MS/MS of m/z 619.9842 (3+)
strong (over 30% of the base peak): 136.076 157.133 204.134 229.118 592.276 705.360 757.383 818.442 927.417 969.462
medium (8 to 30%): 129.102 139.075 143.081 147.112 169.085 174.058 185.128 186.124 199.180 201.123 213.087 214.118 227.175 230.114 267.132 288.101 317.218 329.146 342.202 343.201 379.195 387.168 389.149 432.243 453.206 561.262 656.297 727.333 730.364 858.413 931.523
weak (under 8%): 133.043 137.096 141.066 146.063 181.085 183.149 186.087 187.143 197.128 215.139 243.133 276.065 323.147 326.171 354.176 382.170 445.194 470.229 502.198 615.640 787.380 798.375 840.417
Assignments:
y1	147.112
y2	204.134
y3	317.218
y4	432.243
y5	592.276
y6	705.360
y7	818.442
y8	931.523
y14(2+)	730.364
b2	143.081
b3	214.118
b6	470.229
b8	656.297
b9	727.333
b10	798.375
b11	927.417
y1-18	129.102
b5-17	382.170
b6-17	453.206
a3	186.124
int AN	186.087
int IL-28	199.180
int DL-28	201.123
int EI-28	215.139
int IL	227.175
int DL	229.118
int EI	243.133
int C(cam)D	276.065
int AADA	329.146
int IC(cam)D	389.149
immonium C(cam)	133.043
Proposed peptide: AAAANAADAAEILIC(cam)DLGK (almost certain)
Modified residues: carbamidomethylation on C15
Calculated monoisotopic mass: 1856.9302 Da
Precursor mass error: +0.3 ppm
Intensity explained: 55%
Cleavages seen: 15 of 18
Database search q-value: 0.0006
Organism: Giardia intestinalis
Specificity: one end was not made by the enzyme
Stretches of unproven order: A4-N5, A7-D8

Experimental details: Species: Giardia lamblia ATCC 50803. Proteomic comparison of two UV-mutagenesis-derived, in vitro selected metronidazole-resistant Giardia intestinalis lines (M1, M2) and a spontaneous sensitive revertant (M1NR) with their parental line WB-C6, to find changes underlying metronidazole resistance. Four replicates per line were grown without metronidazole; M1 was also grown with 20 µM metronidazole. The sample: material: trophozoite cells; medium: TYI-S-33; strain: WB-C6; genotype: parental, metronidazole sensitive. The peptides come from proteins digested with trypsin. Run on Q Exactive Plus, fragmented with HCD.